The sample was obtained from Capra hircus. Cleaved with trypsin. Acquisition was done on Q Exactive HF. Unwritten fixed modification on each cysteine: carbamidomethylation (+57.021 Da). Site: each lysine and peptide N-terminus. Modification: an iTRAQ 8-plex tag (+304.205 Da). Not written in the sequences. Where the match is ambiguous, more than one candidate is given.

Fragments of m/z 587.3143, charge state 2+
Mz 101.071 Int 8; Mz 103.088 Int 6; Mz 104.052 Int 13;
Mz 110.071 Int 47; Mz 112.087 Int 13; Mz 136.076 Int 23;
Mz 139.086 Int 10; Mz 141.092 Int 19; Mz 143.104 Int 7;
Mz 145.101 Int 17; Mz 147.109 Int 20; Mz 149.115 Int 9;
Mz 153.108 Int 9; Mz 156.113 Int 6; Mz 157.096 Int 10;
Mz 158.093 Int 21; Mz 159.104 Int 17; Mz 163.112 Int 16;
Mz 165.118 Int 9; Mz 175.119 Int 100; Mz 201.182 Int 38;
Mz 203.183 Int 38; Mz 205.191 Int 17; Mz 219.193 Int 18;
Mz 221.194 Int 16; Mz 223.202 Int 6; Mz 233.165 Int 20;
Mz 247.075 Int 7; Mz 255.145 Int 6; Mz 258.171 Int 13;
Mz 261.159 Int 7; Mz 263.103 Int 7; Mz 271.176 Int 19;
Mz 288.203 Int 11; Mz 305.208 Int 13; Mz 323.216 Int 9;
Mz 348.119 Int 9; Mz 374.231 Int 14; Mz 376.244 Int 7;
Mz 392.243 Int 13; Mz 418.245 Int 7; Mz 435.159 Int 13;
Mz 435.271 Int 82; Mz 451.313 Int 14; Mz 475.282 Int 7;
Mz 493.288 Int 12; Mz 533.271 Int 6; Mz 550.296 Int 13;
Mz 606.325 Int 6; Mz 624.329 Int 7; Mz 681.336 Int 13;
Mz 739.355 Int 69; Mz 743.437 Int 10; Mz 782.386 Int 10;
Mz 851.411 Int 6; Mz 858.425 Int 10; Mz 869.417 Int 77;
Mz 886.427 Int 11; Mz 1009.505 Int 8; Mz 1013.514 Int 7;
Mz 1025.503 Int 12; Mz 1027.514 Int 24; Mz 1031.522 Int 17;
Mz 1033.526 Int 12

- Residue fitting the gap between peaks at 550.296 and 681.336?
  The observed gap, 131.040, agrees with the residue mass of methionine (M), 131.040.

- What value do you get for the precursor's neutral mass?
  First m/z − 1.00728, then × 2: 1172.614 Da.

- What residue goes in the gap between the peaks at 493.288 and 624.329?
  The observed gap, 131.041, agrees with the residue mass of methionine (M), 131.040.

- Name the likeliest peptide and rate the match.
  STMDFIR (0.99)

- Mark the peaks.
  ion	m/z
M immonium	104.052
R-NH3 immonium	112.087
y1-NH3	158.093
y1	175.119
y2-NH3	271.176
y2	288.203
internal TMD	348.119
b1	392.243
y3-NH3	418.245
y3	435.271
b2-H2O	475.282
b2	493.288
y4-NH3	533.271
y4	550.296
b3-H2O	606.325
b3	624.329
y5	681.336
b4	739.355
y6	782.386
a5	858.425
b5	886.427

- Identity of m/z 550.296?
  m/z 550.296, ion y4, the last 4 residues (DFIR), charge 1+.

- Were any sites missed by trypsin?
  None.